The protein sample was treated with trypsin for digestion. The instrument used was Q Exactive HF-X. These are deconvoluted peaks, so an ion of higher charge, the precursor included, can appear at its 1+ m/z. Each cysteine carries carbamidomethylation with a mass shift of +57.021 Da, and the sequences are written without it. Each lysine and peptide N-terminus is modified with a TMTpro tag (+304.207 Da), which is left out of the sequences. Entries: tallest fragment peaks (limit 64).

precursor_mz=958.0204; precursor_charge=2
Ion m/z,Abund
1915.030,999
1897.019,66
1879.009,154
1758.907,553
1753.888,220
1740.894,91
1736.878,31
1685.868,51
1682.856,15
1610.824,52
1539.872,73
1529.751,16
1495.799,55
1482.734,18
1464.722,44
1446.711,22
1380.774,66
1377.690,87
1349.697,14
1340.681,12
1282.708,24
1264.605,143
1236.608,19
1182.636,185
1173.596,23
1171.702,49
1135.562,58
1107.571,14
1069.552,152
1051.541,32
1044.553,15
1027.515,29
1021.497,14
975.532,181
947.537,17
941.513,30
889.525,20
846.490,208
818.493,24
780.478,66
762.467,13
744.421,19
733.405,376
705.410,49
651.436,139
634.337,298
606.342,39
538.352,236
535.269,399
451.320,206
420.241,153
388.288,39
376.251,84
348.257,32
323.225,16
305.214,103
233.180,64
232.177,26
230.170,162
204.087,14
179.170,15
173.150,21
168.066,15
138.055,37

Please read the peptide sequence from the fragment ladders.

The precursor, m/z 958.0204 with charge state 2+, has neutral mass 1914.026 Da.

y series, reading in from the C-terminus, initial value water plus a proton (19.018):
y1 451.320: +432.302 = K(+304.21)
y2 538.352: +87.032 = S
y3 651.436: +113.084 = L/I
y4 780.478: +129.042 = E
y6 1069.552: +289.074 = a gap that could be C(+57.02) + E
y7 1182.636: +113.084 = L/I
y9 1380.774: +198.138 = tentatively V + V
y10 1495.799: +115.025 = D
Intact peptide (MH+) less the final y ion: 419.23 = D with the terminal +304.21

In the b series, reading runs from the N-terminus and begins at a proton (1.007):
b1 420.241: +419.234 = D with the terminal +304.21
b2 535.269: +115.028 = D
b3 634.337: +99.068 = V
b4 733.405: +99.068 = V
b5 846.490: +113.085 = L/I
b6 975.532: +129.042 = E
b7 1135.562: +160.030 = C(+57.02)
b8 1264.605: +129.043 = E
b9 1377.690: +113.085 = L/I
b10 1464.722: +87.032 = S
Beyond the last b ion, up to the whole peptide (MH+, less water): 432.30 = K(+304.21)

The peptide comes out as DDVVLECELSK, calculated mass 1914.027 Da. Telling L from I takes more than these masses.

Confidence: very high
Marked peaks: whole tag (305.21) | b1+ (420.24) | y1+ (451.32) | b2+ (535.27) | y2+ (538.35) | a3+ (606.34) | b3+ (634.34) | y3+ (651.44) | a4+ (705.41) | b4+ (733.41) | y4-H2O+ (762.47) | y4+ (780.48) | a5+ (818.49) | b5+ (846.49) | a6+ (947.54) | b6+ (975.53) | y6-H2O+ (1051.54) | y6+ (1069.55) | a7+ (1107.57) | b7+ (1135.56) | y7+ (1182.64) | a8+ (1236.61) | b8+ (1264.61) | a9+ (1349.70) | b9+ (1377.69) | y9+ (1380.77) | b10-H2O+ (1446.71) | b10+ (1464.72) | y10+ (1495.80) | precursor+ (1915.03)